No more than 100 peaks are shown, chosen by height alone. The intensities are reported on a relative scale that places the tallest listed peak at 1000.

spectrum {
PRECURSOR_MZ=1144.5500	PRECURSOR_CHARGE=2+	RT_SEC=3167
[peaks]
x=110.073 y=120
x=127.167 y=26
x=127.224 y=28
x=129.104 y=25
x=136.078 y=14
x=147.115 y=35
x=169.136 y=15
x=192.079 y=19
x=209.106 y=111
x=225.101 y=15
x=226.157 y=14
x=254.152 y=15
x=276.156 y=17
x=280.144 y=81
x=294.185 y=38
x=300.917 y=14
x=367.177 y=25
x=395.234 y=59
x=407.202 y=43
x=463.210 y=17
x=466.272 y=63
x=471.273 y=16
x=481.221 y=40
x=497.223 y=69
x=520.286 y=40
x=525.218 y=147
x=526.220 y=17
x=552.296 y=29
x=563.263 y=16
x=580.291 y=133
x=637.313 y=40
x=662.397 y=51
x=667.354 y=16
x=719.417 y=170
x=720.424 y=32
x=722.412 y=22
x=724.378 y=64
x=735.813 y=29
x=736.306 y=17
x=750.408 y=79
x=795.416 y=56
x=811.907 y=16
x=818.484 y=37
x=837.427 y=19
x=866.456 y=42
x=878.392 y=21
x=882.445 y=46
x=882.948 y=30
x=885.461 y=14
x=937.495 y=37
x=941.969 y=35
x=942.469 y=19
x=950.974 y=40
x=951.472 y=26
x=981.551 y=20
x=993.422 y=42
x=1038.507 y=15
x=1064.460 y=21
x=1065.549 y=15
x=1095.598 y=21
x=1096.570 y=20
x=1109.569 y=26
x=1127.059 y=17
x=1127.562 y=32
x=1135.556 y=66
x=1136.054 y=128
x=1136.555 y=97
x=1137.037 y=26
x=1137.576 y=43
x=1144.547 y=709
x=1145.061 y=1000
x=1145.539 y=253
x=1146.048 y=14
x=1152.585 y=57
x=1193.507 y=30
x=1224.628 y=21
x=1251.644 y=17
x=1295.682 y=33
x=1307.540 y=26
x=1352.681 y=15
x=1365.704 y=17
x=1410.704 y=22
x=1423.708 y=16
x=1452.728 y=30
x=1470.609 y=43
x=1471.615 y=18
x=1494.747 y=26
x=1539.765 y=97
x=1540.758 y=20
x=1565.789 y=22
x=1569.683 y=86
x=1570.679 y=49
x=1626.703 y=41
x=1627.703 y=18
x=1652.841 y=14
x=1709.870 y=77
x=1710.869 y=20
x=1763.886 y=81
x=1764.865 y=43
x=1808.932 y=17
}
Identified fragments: 147.12 = y1 +K | 294.19 = y2 +F | 395.23 = y3 +T | 466.27 = y4 +A | 662.40 = y6 +PV | 719.42 = y7 +G | 818.48 = y8 +V | 981.55 = y9 +Y | 1095.60 = y10 +N | 1224.63 = y11 +E | 1295.68 = y12 +A | 1410.70 = y13 +D | 1763.89 = y16 +PQQ | 882.45 = y16 2+ | 950.97 = y17 2+ +H | 525.22 = b4 | 878.39 = b7 +PQQ | 993.42 = b8 +D | 1064.46 = b9 +A | 1193.51 = b10 +E | 1307.54 = b11 +N | 1470.61 = b12 +Y | 735.81 = b12 2+ | 1569.68 = b13 +V | 1626.70 = b14 +G | 129.10 = y1-H2O | 941.97 = y17-H2O 2+ | 497.22 = a4 | 1135.56 = prec-H2O 2+ | 1144.55 = prec 2+ | 254.15 = int VGP | 110.07 = imm(H) | 136.08 = imm(Y) | 526.22 = b4 isotope | 720.42 = y7 isotope | 882.95 = y16 2+ isotope | 942.47 = y17-H2O 2+ isotope | 951.47 = y17 2+ isotope | 1136.05 = prec-H2O 2+ isotope | 1136.56 = prec-H2O 2+ 2nd isotope | 1471.62 = b12 isotope | 1570.68 = b13 isotope | 1627.70 = b14 isotope
Interpretation: (fo)-MIDHPQQDAENYVGPVATFK [40%]; or other [60%]

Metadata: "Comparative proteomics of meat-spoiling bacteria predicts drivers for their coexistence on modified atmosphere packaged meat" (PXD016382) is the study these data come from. Proteolysis: trypsin. Instrument = Q Exactive HF-X; fragmentation = HCD.